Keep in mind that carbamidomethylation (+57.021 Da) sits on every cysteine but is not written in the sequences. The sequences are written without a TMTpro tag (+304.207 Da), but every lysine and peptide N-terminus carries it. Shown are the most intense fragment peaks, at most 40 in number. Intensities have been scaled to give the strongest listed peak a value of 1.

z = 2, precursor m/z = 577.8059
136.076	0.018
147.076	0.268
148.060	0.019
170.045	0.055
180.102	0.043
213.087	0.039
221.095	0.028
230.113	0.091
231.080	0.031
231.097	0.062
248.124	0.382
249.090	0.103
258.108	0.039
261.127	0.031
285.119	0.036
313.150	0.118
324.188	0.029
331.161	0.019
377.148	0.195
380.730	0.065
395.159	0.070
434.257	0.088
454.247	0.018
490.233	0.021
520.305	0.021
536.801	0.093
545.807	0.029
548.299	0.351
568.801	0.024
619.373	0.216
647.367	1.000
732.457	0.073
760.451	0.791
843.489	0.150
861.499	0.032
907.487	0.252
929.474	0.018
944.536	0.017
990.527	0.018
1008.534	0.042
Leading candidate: ENVIM[Oxidation]TQ (confidence 99%)
Calculated monoisotopic mass: 1153.5974 Da; Mass error: -0.1 ppm; Backbone bonds with an ion: 6 of 6; Peptide ends: one end was not made by the enzyme; Residues whose order the peaks leave open: none
Labelled peaks:
136.076	0.018 "unassigned"
147.076	0.268 "y1+"
148.060	0.019 "unassigned"
170.045	0.055 "unassigned"
180.102	0.043 "unassigned"
213.087	0.039 "unassigned"
221.095	0.028 "int M[Oxidation]T-CO"
230.113	0.091 "y2-H2O+"
231.080	0.031 "int M[Oxidation]T-H2O"
231.097	0.062 "y2-NH3+"
248.124	0.382 "y2+"
249.090	0.103 "int M[Oxidation]T"
258.108	0.039 "unassigned"
261.127	0.031 "int IM[Oxidation]"
285.119	0.036 "unassigned"
313.150	0.118 "unassigned"
324.188	0.029 "unassigned"
331.161	0.019 "y3-CH4SO+"
377.148	0.195 "y3-H2O+"
380.730	0.065 "unassigned"
395.159	0.070 "y3+"
434.257	0.088 "b1+"
454.247	0.018 "unassigned"
490.233	0.021 "y4-H2O+"
520.305	0.021 "a2+"
536.801	0.093 "unassigned"
545.807	0.029 "p-CH4SO++"
548.299	0.351 "b2+"
568.801	0.024 "p-H2O++"
619.373	0.216 "a3+"
647.367	1.000 "b3+"
732.457	0.073 "a4+"
760.451	0.791 "b4+"
843.489	0.150 "b5-CH4SO+"
861.499	0.032 "unassigned"
907.487	0.252 "b5+"
929.474	0.018 "unassigned"
944.536	0.017 "b6-CH4SO+"
990.527	0.018 "b6-H2O+"
1008.534	0.042 "b6+"

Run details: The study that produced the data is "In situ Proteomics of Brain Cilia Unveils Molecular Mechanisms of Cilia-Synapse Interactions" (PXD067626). The sample analysed here came from Mus musculus. Digestion enzyme: trypsin. Fragmentation method: HCD.